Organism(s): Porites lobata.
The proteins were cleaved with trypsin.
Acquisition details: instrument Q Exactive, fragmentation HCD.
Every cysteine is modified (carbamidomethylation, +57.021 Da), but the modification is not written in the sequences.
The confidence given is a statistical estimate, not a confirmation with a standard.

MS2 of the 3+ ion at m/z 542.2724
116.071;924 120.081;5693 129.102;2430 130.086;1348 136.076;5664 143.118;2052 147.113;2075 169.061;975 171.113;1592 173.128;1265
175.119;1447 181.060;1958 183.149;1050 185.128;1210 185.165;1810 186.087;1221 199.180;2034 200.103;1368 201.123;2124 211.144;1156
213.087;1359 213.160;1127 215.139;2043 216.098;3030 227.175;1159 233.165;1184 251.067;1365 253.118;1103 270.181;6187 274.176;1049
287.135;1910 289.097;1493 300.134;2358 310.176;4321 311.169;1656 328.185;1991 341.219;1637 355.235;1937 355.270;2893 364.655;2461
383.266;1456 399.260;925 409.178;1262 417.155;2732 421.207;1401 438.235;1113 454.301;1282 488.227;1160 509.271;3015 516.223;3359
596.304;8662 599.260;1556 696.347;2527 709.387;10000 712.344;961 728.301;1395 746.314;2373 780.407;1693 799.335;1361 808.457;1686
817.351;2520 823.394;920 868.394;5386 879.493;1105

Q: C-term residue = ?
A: Lysine (K).

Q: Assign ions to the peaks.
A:
- y6, 709.387
- y5, 596.304
- imm Y, 136.076
- y2, 310.176
- b4, 516.223
- y4, 509.271
- b3, 417.155
- b7, 817.351
- y1-H2O, 129.102
- b6, 746.314
- internal VT, 201.123
- y1, 147.113
- internal AV-CO, 143.118
- internal SAQ, 287.135
- internal VL-CO, 185.165
- y7, 808.457
- internal AV, 171.113
- b5-H2O, 599.260
- b2, 289.097
- y3-NH3, 421.207
- b6-H2O, 728.301
- internal AQ, 200.103
- b7-H2O, 799.335
- y1-NH3, 130.086
- internal VT-CO, 173.128
- a4, 488.227
- internal VL, 213.160
- y3, 438.235
- y8, 879.493

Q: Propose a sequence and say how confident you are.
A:
1) CQQVTEAVLSAQYK (very high, 99%)

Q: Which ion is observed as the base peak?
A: What appears at m/z 709.387 is y6, namely the last 6 residues (LSAQYK), charge 1+.

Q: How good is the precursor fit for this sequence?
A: The theoretical m/z is 542.2715, which gives an error of +1.7 ppm.

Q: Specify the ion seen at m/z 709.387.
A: m/z 709.387 = y6; the last 6 residues (LSAQYK), charge 1+.